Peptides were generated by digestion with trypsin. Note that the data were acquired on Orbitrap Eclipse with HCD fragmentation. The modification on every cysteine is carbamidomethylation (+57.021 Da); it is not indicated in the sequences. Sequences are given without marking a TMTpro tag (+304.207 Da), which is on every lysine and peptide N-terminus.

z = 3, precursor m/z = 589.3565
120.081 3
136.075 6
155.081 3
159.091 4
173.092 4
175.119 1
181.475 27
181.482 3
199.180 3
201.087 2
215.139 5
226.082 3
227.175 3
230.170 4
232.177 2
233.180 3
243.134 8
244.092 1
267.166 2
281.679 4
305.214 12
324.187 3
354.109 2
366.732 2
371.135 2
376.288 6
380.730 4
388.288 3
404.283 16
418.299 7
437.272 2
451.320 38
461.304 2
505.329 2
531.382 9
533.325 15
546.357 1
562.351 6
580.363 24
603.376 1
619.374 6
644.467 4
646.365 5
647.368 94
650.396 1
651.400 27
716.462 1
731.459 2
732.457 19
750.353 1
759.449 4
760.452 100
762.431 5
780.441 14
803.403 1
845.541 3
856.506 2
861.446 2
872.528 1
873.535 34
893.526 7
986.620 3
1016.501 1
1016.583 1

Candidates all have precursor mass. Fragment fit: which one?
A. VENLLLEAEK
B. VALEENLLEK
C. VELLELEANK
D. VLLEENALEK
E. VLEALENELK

The answer is A, VENLLLEAEK.

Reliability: 99%
Identified fragments: int. EA-CO at 173.09 | int. LL-CO at 199.18 | int. EA at 201.09 | int. LE-CO at 215.14 | int. EN-H2O at 226.08 | int. LL at 227.18 | int. LE at 243.13 | int. EN at 244.09 | y2-H2O^2 at 281.68 | intact tag at 305.21 | a1 at 376.29 | b1 at 404.28 | y1 at 451.32 | a2 at 505.33 | b2 at 533.33 | y2-H2O at 562.35 | y2 at 580.36 | a3 at 619.37 | b3 at 647.37 | y3 at 651.40 | a4 at 732.46 | b4 at 760.45 | y4-H2O at 762.43 | y4 at 780.44 | a5 at 845.54 | b5-NH3 at 856.51 | b5 at 873.54 | y5 at 893.53 | b6 at 986.62